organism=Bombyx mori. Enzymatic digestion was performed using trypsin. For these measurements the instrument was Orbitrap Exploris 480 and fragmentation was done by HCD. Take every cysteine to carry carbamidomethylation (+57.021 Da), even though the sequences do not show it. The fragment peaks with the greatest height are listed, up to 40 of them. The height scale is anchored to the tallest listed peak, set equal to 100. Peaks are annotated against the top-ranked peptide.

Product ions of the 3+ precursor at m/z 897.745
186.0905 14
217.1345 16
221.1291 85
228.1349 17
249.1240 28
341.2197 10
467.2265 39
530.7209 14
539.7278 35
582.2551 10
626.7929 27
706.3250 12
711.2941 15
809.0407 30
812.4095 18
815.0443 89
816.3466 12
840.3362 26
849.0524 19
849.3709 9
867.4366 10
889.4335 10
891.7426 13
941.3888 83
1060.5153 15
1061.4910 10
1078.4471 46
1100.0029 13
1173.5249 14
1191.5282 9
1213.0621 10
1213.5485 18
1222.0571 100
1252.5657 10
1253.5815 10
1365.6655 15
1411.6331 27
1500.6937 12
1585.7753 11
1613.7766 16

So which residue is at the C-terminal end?
Arginine (R)

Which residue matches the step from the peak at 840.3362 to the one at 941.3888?
The match is threonine (T): gap 101.0526, residue mass 101.0477.

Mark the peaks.
y3 (467.2265), y4 (582.2551), y5 (711.2941), y6 (840.3362), y7 (941.3888), y8 (1078.4471), y8++ (539.7278), y9 (1191.5282), y12++ (816.3466), y17++ (1100.0029), y18++ (1173.5249), y19++ (1222.0571), b2 (249.1240), b9 (1060.5153), b12 (1500.6937), b13 (1613.7766), y8-H2O++ (530.7209), y19-H2O++ (1213.0621), y19-NH3++ (1213.5485), a2 (221.1291), a13 (1585.7753), precursor-H2O+++ (891.7426), internal NL (228.1349)

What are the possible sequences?
FTPFAQRPDYYNLHTEEN[+0.9840]YER (0.99)

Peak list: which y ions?
y3, y4, y5, y6, y7, y8, y9, y12, y17, y18 and y19.

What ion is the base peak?
The peak at m/z 1222.0571 is y19++: the last 19 residues (PFAQRPDYYNLHTEENYER), charge 2+.